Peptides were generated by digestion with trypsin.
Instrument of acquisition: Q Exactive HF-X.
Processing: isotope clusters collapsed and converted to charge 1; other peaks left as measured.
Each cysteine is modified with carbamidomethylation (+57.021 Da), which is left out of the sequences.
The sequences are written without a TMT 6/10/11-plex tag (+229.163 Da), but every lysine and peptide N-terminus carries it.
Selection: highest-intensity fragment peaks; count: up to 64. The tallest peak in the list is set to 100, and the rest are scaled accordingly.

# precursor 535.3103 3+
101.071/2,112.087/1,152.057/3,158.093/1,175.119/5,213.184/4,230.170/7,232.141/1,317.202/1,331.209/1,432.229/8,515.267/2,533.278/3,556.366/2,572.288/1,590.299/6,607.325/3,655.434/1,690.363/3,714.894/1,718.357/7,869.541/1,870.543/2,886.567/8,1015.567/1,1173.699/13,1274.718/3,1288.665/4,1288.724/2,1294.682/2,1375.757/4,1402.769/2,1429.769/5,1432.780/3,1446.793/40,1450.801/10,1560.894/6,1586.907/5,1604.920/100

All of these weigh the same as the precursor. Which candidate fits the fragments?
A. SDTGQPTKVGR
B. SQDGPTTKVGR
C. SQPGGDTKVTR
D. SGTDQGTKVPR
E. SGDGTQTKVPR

A = SDTGQPTKVGR. Matched b and y ion counts: 9 for A, 4 for B, 2 for C, 5 for D and 2 for E.

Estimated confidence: 0.99
Assigned peaks: 101.071 = imm(Q) | 112.087 = imm(R-NH3) | 158.093 = y1-NH3 | 175.119 = y1 | 230.170 = cleaved tag | 232.141 = y2 | 317.202 = b1 | 331.209 = y3 | 432.229 = b2 | 515.267 = b3-H2O | 533.278 = b3 | 572.288 = b4-H2O | 590.299 = b4 | 690.363 = a5 | 718.357 = b5 | 869.541 = y6-NH3 | 886.567 = y6